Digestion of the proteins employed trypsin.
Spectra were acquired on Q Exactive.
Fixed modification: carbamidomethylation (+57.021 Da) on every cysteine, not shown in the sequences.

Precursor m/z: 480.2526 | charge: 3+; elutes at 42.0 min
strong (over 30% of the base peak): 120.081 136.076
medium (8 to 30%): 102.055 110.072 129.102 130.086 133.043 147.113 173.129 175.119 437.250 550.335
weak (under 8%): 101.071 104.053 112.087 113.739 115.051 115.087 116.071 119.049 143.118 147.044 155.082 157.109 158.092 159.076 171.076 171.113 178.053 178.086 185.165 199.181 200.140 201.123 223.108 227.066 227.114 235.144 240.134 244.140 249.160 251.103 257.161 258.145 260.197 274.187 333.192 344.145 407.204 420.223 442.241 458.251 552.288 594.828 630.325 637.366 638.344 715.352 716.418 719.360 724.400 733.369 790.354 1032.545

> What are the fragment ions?
175.119 y1 +R, 274.187 y2 +V, 437.250 y3 +Y, 550.335 y4 +L, 637.366 y5 +S, 724.400 y6 +S, 1032.545 y9 +PPN, 594.828 y10(2+) +R, 638.344 y11(2+) +S, 251.103 b2 +YS, 407.204 b3 +R, 715.352 b6 +PPN, 157.109 y1-H2O, 158.092 y1-NH3, 257.161 y2-NH3, 420.223 y3-NH3, 223.108 a2, 173.129 internal SL-CO, 201.123 internal SL, 244.140 internal SR, 112.087 imm(R-NH3), 136.076 imm(Y)

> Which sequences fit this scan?
YSRPPNSSLYVR - secure

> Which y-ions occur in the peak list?
y1, y2, y3, y4, y5, y6, y9, y10 and y11.

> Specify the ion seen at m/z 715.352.
mz=715.352; ion=b6; description=the first 6 residues (YSRPPN), charge 1+

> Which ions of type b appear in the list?
b2, b3 and b6.

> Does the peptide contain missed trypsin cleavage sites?
None present.